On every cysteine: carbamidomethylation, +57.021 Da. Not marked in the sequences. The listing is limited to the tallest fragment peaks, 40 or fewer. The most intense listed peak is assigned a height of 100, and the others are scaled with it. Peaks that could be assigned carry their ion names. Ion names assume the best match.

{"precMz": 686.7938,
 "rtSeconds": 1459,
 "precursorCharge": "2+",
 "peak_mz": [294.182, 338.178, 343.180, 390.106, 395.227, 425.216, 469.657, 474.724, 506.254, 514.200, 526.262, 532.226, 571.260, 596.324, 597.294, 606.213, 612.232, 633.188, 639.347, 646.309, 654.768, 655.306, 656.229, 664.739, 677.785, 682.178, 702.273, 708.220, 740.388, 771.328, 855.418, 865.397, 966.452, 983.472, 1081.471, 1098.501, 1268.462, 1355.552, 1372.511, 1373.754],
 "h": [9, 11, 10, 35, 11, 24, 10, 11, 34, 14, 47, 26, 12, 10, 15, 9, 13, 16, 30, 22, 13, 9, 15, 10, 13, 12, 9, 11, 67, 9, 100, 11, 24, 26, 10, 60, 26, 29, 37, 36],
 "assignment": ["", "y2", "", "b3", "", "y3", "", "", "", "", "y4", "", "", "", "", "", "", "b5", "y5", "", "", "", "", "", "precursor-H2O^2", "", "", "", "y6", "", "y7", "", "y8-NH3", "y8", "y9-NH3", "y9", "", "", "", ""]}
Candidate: CNDQDTLTSYR
Probability correct: 99%
Mods: only the fixed ones; Elemental formula: C54H85N17O23S; Precursor mass error: +0.4 ppm; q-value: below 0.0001; Stretches of unproven order: C1-N2, Y10-R11

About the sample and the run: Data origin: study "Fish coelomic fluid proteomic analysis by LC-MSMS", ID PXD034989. The peptides result from digestion with trypsin. These spectra were measured on timsTOF Pro.